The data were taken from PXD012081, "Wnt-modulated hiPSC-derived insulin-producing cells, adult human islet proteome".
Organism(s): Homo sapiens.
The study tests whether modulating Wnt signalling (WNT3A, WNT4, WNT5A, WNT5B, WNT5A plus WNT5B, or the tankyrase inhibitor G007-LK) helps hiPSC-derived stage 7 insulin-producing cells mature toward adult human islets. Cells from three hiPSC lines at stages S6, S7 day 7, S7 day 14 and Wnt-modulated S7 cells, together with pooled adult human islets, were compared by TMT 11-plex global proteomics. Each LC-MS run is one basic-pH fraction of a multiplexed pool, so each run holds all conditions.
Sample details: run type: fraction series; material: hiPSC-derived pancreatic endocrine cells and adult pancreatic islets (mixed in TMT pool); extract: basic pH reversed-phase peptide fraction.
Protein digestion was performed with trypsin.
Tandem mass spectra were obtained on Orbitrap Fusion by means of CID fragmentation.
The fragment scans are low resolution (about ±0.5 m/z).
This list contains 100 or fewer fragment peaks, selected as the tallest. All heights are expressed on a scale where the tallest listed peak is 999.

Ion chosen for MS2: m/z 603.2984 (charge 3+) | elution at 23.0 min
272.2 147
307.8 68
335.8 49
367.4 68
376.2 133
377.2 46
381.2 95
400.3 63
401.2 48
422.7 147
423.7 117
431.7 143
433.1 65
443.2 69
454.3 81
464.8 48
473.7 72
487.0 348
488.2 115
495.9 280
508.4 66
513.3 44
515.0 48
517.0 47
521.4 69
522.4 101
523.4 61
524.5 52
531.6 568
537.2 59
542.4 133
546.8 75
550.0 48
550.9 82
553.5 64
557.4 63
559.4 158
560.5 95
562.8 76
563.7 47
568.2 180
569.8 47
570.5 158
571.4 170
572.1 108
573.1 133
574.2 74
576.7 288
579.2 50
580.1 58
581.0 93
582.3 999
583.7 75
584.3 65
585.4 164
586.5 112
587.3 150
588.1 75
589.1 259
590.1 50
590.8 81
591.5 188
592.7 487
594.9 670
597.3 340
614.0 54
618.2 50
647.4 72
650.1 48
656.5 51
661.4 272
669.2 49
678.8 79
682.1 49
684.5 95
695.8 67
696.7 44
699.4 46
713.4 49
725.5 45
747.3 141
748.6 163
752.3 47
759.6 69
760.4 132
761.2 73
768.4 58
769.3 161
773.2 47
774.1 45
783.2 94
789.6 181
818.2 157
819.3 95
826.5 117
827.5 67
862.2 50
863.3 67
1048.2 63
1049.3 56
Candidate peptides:
* [TMT6plex]-SHC[Carbamidomethyl]FTQAM[Oxidation]LSQPR (prob. 0.99)
Precursor error: +1.4 ppm; Share of listed intensity explained: 35%; Bonds covered: 8 of 12; Precursor neutral mass: 1806.873 Da; Order not shown by the fragments: S1-H2, M8-L9, S10-Q11, P12-R13
What each peak is: 272.2 [y2]; 487.0 [y4]; 747.3 [y6]; 818.2 [y7]; 473.7 [y8++]; 454.3 [b2]; 614.0 [b3]; 381.2 [b4++]; 862.2 [b5]; 431.7 [b5++]; 495.9 [b6++]; 531.6 [b7++]; 661.4 [b9++]; 769.3 [b11++]; 582.3 [y5-H2O]; 522.4 [b7-H2O++]; 597.3 [parent-H2O+++]; 488.2 [y4 13C]; 819.3 [y7 13C]